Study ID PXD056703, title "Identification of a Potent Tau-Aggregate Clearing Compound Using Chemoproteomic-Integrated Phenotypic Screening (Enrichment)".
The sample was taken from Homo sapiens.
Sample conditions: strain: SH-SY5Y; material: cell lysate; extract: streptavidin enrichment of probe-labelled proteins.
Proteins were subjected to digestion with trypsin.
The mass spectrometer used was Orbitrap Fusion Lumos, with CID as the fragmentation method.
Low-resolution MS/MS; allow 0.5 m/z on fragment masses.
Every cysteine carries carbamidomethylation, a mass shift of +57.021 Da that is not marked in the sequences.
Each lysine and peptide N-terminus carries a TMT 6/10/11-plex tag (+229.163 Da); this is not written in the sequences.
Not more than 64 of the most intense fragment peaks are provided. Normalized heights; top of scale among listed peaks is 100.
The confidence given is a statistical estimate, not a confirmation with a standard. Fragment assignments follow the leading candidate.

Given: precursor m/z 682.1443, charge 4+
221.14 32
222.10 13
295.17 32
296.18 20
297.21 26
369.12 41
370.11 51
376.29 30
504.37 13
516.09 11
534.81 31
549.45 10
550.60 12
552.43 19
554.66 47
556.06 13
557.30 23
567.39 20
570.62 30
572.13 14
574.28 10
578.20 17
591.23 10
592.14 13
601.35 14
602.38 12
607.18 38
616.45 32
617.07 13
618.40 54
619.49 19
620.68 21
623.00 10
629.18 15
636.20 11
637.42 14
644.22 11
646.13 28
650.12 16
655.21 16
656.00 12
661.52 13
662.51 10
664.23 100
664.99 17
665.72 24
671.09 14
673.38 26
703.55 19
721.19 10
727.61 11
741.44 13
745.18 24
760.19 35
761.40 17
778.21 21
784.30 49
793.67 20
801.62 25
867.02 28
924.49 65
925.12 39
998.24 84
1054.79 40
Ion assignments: [(376.29, "y_1 +K"), (504.37, "y_2 +Q"), (618.40, "y_3 +N"), (741.44, "b_3 +GKP"), (745.18, "b_9(2+)"), (801.62, "b_10(2+) +L"), (867.02, "b_11(2+) +M"), (924.49, "b_12(2+) +D"), (998.24, "b_13(2+) +F"), (1054.79, "b_14(2+) +I"), (601.35, "y_3-NH3"), (616.45, "a_2 or b_7(2+)")]
Best match: GKPYLTLEQLMDFINQK - near certain, 99%
Mods: only the fixed ones | Chemical formula: C117[13C]12H208N25[15N]3O33S | Calculated monoisotopic mass: 2724.5493 Da | Error: -0.4 ppm | Share of listed intensity explained: 27% | From protein: 1-phosphatidylinositol 4,5-bisphosphate phosphodiesterase beta-3 (PLCB3, Q01970) | Precursor neutral mass: 2724.548 Da